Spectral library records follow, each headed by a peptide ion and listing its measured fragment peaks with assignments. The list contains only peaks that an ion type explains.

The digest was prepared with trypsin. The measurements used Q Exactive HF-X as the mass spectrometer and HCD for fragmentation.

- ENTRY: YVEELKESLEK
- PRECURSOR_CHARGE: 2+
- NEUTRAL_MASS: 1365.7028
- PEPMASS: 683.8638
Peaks
102.0567/4 Imm-E
129.1041/18 y1-H2O
130.0882/12 y1-NH3
136.0776/55 Imm-Y
147.1149/29 y1
215.1420/13 EL-CO internal
235.1473/100 a2
243.1371/8 EL internal
258.1481/11 y2-H2O
259.0960/6 EE internal
263.1425/36 b2
276.1584/8 y2
392.1870/10 b3
476.2787/9 y4
521.2321/9 b4
543.7947/15 y9-H2O(2+)
552.8004/20 y9(2+)
587.3128/6 y5-H2O
602.3347/15 y10(2+)
605.3224/11 y5
733.4207/16 y6
846.5061/14 y7
975.5472/14 y8
1086.5807/6 y9-H2O
1104.5928/41 y9
1203.6591/4 y10
Est. probability: 90%

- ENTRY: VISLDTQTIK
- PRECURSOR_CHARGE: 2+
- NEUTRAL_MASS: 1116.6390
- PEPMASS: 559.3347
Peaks
129.1042/31 y1-H2O
130.0882/17 y1-NH3
147.1149/24 y1
185.1675/100 a2
213.1629/28 b2
260.2005/17 y2
300.1966/6 b3
361.2498/6 y3
590.3600/11 y5
705.3876/15 y6
818.4731/11 y7
905.5058/85 y8
Est. probability: 99%

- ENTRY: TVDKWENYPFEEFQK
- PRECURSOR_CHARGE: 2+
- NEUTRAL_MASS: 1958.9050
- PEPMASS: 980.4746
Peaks
120.0827/13 Imm-F
129.1042/54 y1-H2O
130.0884/8 y1-NH3
147.1148/19 y1
173.1309/44 a2
201.1261/22 b2
244.1327/74 DK internal
257.1640/12 y2-H2O
258.1475/17 y2-NH3
275.1750/17 y2
316.1562/18 b3
422.2460/30 y3
444.2520/18 b4
503.2184/11 PFEE internal
551.2892/24 y4
602.3393/7 a5
612.3234/14 b5-H2O
630.3334/33 b5
680.3331/14 y5
759.3757/23 b6
778.3505/8 PFEEFQ internal
822.8994/21 y12(2+)
873.4231/12 b7
880.4130/25 y13(2+)
907.4343/7 y7-NH3
924.4584/100 y7
971.4663/12 precursor-H2O(2+)
971.9669/16 precursor-NH3(2+)
1019.4561/10 b8-NH3
1036.4871/26 b8
1087.5249/31 y8
1201.5680/33 y9
1330.6168/41 y10
1516.6965/39 y11
Est. probability: 99%

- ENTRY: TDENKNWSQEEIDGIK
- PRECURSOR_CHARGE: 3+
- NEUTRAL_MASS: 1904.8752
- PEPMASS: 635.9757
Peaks
101.0727/24 Imm-Q
102.0567/15 Imm-E
129.1040/86 y1-H2O
130.0881/21 y1-NH3
147.1148/43 y1
159.0936/68 Imm-W
189.0892/67 a2
217.0849/100 b2
317.2224/69 y3
432.2523/42 y4
545.3371/32 y5
674.3823/44 y6
702.3141/30 b6
803.4241/81 y7
836.9108/25 y14-NH3(2+)
845.4216/21 y14(2+)
914.4624/32 y8-NH3
931.4860/38 y8
1018.5179/48 y9
1204.6007/16 y10
Est. probability: 99%

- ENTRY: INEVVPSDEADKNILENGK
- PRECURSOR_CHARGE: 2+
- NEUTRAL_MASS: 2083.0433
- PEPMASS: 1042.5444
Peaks
204.1373/6 y2
228.1373/25 b2
244.0963/13 NE internal
318.1825/13 y3
343.1656/33 NEV internal
357.1815/71 b3
428.2563/14 a4
439.2246/14 b4-NH3
442.2352/39 NEVV internal
447.2257/11 y4
456.2516/88 b4
527.3271/12 a5
538.2960/6 b5-NH3
555.3211/26 b5
560.3132/10 y5
756.8749/6 y14-NH3(2+)
765.3867/51 y14(2+)
787.4403/7 y7
814.9202/15 y15(2+)
915.5404/11 y8
1034.0341/8 precursor-NH3(2+)
1230.6559/6 y11
1511.7479/7 y14-H2O
1512.7383/12 y14-NH3
1529.7667/100 y14
1628.8373/11 y15
Est. probability: 98%

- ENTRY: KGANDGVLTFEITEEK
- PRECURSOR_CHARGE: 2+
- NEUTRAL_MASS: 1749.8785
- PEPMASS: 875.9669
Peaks
129.1041/100 y1-H2O
130.0882/28 y1-NH3
147.1148/61 y1
258.1477/46 y2-H2O
276.1591/87 y2
387.1934/32 y3-H2O
405.2037/30 y3
469.2097/21 b5-NH3
486.2371/80 b5
506.2519/93 y4
619.3391/42 y5
642.3284/51 b7
748.3786/27 y6
755.4164/34 b8
856.4663/26 b9
866.9526/41 precursor-H2O(2+)
867.4522/72 precursor-NH3(2+)
895.4517/26 y7
996.5054/45 y8
1003.5341/19 b10
1109.5856/59 y9
1132.5789/50 b11
1245.6678/35 b12
1265.6780/48 y11
1476.7546/19 y13-H2O
1622.8041/22 y15
Est. probability: 90%